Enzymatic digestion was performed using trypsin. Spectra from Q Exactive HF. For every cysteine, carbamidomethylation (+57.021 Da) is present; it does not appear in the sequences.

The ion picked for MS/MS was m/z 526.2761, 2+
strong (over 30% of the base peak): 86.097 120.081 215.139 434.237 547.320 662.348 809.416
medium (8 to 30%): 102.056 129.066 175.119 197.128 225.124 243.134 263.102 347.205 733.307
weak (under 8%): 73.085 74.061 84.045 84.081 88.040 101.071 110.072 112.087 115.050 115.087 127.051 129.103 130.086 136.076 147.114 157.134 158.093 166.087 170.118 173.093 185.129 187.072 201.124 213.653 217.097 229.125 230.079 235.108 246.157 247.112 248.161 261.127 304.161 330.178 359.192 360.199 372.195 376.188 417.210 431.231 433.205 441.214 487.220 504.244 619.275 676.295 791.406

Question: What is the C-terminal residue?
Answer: Arginine [R].

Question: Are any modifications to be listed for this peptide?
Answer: No modification to report.

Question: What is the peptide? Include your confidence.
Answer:
* EIFDLSTAR (prob. 99%)

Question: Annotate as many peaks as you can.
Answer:
74.061 immonium T
84.045 immonium E-H2O
86.097 immonium L/I
88.040 immonium D
102.056 a1
112.087 immonium R-NH3
120.081 immonium F
158.093 y1-NH3
173.093 internal TA
175.119 y1
201.124 internal LS
215.139 a2
225.124 b2-H2O
235.108 internal FD-CO
243.134 b2
246.157 y2
263.102 internal FD
330.178 y3-NH3
347.205 y3
372.195 b3-H2O
376.188 internal IFD
417.210 y4-NH3
434.237 y4
487.220 b4-H2O
547.320 y5
662.348 y6
791.406 y7-H2O
809.416 y7

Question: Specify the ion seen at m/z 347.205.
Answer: m/z 347.205 is labelled y3, which refers to the last 3 residues (TAR), charge 1+.

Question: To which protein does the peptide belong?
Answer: PadR family transcriptional regulator (F6W70_03185, A0AAD3X3B5, Microbacterium maritypicum), residues 154 to 162; the same sequence is also encoded elsewhere (other genes: 3).